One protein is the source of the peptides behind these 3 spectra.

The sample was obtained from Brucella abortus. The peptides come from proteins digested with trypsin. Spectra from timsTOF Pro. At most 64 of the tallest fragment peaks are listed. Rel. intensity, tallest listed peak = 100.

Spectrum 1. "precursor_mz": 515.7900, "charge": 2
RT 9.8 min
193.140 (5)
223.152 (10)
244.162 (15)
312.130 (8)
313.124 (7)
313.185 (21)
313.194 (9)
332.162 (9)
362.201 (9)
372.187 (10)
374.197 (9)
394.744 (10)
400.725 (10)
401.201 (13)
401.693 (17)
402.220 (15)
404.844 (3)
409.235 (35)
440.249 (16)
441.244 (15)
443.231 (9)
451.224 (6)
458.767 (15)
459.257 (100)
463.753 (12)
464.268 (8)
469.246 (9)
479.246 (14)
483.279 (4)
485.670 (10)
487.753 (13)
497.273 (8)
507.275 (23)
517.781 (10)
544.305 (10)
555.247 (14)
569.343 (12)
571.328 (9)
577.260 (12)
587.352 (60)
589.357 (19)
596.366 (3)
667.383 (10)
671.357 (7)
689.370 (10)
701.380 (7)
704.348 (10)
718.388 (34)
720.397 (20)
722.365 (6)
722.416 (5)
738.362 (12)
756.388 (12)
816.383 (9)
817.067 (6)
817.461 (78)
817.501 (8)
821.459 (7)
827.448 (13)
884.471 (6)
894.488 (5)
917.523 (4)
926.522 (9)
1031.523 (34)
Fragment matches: y3 = 362.201; y4 = 459.257; y5 = 587.352; y6 = 718.388; y7 = 817.461; y7^2 = 409.235; y8^2 = 458.767; b3 = 313.185; b8 = 884.471; y4-18 = 441.244; y5-18 = 569.343; y7-17^2 = 400.725; p-17^2 = 507.275
Suggested sequence: NVVMKPSQK, near certain, 99%

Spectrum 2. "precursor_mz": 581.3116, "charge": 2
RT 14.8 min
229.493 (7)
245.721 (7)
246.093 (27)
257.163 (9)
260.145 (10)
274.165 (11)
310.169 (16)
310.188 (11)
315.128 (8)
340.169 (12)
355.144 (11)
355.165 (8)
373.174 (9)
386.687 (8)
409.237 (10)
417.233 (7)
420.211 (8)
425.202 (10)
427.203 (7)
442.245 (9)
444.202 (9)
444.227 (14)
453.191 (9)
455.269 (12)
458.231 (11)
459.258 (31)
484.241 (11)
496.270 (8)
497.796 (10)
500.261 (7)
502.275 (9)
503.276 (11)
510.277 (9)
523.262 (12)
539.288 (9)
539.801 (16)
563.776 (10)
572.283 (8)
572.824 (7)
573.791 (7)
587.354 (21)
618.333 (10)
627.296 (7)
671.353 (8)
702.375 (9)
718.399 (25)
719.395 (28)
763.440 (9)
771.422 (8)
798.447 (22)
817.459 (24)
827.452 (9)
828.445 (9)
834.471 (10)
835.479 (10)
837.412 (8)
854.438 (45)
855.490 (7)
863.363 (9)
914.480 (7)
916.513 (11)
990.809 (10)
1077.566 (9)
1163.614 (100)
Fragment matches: y4 = 459.258; y5 = 587.354; y6 = 718.399; y7 = 817.459; y7^2 = 409.237; y8 = 916.513; b2 = 246.093; b4 = 444.227; y2-18 = 257.163; b4-17 = 427.203
Suggested sequence: MNVVMKPSQK, near certain, 99%

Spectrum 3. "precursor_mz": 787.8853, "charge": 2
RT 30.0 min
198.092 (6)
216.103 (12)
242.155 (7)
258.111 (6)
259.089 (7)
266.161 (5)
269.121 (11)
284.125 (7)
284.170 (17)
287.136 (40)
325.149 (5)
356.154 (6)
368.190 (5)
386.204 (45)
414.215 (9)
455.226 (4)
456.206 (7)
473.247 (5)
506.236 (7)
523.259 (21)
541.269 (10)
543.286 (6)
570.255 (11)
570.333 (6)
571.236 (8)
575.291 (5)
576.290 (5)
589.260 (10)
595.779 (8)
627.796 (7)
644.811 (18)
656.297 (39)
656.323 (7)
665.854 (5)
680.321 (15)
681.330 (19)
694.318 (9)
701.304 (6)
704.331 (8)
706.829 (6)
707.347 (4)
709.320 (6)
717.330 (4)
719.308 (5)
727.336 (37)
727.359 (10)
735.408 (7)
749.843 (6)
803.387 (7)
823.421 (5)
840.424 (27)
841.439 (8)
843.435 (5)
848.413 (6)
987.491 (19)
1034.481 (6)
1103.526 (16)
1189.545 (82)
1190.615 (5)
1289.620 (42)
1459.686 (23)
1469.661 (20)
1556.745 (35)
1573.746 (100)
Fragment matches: y2 = 284.170; y4 = 541.269; y5 = 656.297; y6 = 727.336; y7 = 840.424; y8 = 987.491; y10 = 1189.545; y11^2 = 644.811; y12^2 = 680.321; b3 = 287.136; b4 = 386.204; b8 = 848.413; b10 = 1034.481; y2-18 = 266.161; y4-18 = 523.259; y6-18 = 709.320; b3-18 = 269.121; b4-18 = 368.190; b5-18 = 455.226; b5-17 = 456.206; b6-18 = 570.255; b6-17 = 571.236; b7-18 = 717.330
Suggested sequence: NTAVSDFLADQEHK, very likely, 90%

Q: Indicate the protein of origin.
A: Multifunctional fusion protein (cysNC, Q57FI4).

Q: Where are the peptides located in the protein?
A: MNVVMKPSQK (1-10), NVVMKPSQK (2-10), NTAVSDFLADQEHK (11-24).

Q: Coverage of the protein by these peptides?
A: Coverage by residue: 24 of 644 (4%).